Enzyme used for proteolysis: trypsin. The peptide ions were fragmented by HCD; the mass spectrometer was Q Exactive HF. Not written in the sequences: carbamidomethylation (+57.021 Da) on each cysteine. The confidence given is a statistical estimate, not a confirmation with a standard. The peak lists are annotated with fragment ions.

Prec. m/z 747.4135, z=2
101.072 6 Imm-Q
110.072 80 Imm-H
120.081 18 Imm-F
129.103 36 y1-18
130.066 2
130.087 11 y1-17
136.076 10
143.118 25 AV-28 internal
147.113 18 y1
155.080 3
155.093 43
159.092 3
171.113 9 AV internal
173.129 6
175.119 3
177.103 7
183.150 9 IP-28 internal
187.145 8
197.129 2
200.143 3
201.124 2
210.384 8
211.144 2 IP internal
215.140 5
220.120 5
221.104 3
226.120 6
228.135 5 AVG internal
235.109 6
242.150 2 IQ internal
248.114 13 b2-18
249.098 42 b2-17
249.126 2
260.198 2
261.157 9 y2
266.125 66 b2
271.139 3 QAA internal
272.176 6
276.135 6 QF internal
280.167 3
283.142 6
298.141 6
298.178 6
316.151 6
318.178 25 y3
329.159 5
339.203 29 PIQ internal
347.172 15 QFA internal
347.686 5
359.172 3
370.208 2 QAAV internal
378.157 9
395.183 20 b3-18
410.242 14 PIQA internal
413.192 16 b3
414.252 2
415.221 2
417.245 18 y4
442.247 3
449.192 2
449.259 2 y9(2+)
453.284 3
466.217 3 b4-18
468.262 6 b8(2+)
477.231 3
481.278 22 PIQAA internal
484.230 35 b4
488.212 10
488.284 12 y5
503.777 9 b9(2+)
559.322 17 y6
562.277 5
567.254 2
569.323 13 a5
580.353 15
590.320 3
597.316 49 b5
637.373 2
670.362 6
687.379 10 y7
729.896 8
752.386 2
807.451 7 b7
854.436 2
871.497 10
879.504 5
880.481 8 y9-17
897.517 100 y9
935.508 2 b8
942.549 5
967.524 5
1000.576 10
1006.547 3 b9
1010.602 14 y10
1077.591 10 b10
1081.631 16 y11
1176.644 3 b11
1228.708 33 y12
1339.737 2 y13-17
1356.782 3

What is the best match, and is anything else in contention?
HQFAIPIQAAVGNK
Posterior probability: 0.99

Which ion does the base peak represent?
Identity of m/z 897.517: y9 - the last 9 residues (PIQAAVGNK), charge 1+.